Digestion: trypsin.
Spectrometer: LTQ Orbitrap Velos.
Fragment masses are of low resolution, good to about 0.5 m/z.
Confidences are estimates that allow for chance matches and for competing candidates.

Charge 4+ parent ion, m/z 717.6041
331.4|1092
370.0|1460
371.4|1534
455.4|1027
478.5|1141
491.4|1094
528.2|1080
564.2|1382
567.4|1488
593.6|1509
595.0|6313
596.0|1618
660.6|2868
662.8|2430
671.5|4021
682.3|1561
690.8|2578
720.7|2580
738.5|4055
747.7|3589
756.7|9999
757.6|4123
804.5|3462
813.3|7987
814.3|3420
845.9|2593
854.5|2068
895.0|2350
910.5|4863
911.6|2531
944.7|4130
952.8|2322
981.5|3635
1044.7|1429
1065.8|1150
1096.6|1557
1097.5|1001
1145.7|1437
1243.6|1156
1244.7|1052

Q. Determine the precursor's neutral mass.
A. By the relation M = (m/z − 1.00728) × 4, M is 2866.387 Da.

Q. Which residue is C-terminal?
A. K, lysine.

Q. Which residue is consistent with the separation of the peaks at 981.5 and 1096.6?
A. Delta = 115.1; match: aspartate (D) (residue mass 115.0).

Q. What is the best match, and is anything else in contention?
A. ANKDLLDHGTLYVAIFDAGDGNADHPK
Certainty: 99%
Next best: none

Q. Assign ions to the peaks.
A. {"y7 2+": 370.0, "y4-H2O": 478.5, "y10 2+": 491.4, "y16 3+": 564.2, "y5": 567.4, "b12 2+": 671.5, "y7": 738.5, "b14-H2O 2+": 747.7, "b14 2+": 756.7, "b15 2+": 813.3, "y25 3+": 895.0, "y9": 910.5, "y9 isotope": 911.6, "y18 2+": 952.8, "y10": 981.5, "b20 2+ or b10": 1065.8, "y11": 1096.6, "y11 isotope": 1097.5, "y12": 1243.6, "y12 isotope": 1244.7}

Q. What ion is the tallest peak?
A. It is b14 2+ at m/z 756.7: the first 14 residues (ANKDLLDHGTLYVA), charge 2+.

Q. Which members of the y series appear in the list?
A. y5, y7, y9, y10, y11, y12, y16, y18 and y25.

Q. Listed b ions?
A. b12, b14 and b15.